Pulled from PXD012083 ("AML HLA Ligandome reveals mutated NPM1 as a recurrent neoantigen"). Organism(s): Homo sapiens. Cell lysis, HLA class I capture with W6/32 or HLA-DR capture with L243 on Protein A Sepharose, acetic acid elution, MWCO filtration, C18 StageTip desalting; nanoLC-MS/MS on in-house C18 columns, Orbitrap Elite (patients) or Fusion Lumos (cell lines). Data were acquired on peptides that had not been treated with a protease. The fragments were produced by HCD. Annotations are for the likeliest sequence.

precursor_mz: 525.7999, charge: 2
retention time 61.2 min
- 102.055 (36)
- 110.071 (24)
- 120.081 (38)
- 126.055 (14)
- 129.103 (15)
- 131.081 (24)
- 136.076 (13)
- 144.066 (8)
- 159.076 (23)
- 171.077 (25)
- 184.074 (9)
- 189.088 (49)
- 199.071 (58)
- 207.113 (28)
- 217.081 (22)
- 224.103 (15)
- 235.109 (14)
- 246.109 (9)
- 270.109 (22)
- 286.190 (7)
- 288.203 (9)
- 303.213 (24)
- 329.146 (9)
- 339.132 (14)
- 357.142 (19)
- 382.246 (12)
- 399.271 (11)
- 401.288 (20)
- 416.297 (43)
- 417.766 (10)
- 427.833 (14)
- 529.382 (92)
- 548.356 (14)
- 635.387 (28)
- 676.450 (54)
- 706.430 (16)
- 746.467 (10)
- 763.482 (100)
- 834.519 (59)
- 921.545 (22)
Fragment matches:
303.213 y(2) +RK
416.297 y(3) +I
529.382 y(4) +L
676.450 y(5) +F
763.482 y(6) +S
382.246 y(6)^2
834.519 y(7) +A
417.766 y(7)^2
921.545 y(8) +S
217.081 b(2) +ES
129.103 y(1)-H2O
286.190 y(2)-NH3
399.271 y(3)-NH3
199.071 b(2)-H2O
270.109 b(3)-H2O
357.142 b(4)-H2O
102.055 a(1)
189.088 a(2)
131.081 int(SA-CO)
159.076 int(SA)
207.113 int(SF-CO)
235.109 int(SF)
246.109 int(SAS)
120.081 imm. F
Likeliest peptide: ESASFLIRK
Assignment confidence: high, 99%
Mods: none
Elemental formula: C47H79N13O14
Bond coverage: 7 of 8
Protein match: Extended synaptotagmin-1 (ESYT1, Q9BSJ8)
Position in protein: 847-855
Measured neutral mass: 1049.585 Da
Stretches of unproven order: R8-K9